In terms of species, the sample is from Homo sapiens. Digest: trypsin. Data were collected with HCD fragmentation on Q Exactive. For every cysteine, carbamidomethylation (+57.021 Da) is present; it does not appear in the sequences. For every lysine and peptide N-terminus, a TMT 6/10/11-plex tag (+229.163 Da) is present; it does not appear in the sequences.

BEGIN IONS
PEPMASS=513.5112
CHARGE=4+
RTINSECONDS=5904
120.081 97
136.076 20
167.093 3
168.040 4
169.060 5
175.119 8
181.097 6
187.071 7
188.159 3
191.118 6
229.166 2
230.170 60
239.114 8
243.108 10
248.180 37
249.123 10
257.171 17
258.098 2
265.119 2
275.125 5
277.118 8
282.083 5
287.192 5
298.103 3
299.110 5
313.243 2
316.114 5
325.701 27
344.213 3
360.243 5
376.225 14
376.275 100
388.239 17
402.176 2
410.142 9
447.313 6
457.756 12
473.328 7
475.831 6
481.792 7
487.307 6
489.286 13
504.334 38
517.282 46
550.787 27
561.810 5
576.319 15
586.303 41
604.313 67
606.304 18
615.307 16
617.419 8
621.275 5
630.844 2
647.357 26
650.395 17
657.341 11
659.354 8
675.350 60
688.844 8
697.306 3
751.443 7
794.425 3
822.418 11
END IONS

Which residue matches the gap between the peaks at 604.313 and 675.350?
The gap equals 71.037 and corresponds to alanine (A), which has a residue mass of 71.037.

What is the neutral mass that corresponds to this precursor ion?
Neutral mass = 4 × (m/z − 1.00728) = 2050.016 Da.

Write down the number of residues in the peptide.
14 amino acid residues.

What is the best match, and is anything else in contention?
1. GTESAFEGEYTHHK, 0.99

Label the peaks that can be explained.
376.28 [y1+]; 120.08 [immonium F]; 604.31 [b4+]; 230.17 [tag ion]; 675.35 [b5+]; 517.28 [b3+]; 586.30 [b4-H2O+]; 550.79 [y7++]; 325.70 [y3++]; 647.36 [a5+]; 136.08 [immonium Y]; 606.30 [y8-H2O++]; 257.17 [y2++]; 650.40 [y3+]; 388.24 [b2+]; 615.31 [y8++]; 576.32 [a4+]; 376.23 [y4++]; 489.29 [a3+]; 457.76 [y5++]; 822.42 [b6+]; 657.34 [b5-H2O+]; 249.12 [int FE-CO]; 239.11 [int TH]; 688.84 [y9++]; 277.12 [int FE]; 751.44 [y4+]; 187.07 [int EG]; 287.19 [b1+]; 275.13 [int HH]; 360.24 [a2+]; 169.06 [int EG-H2O]; 316.11 [int EGE]; 794.43 [a6+]; 298.10 [int EGE-H2O]; 265.12 [int YT]; 402.18 [int YTH]

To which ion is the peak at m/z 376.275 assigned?
The peak at m/z 376.275 is assigned to y1+, which represents the last residue (K), charge 1+.

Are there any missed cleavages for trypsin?
Zero.

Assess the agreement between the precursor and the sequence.
The mass error is -0.2 ppm, as the calculated m/z is 513.5113.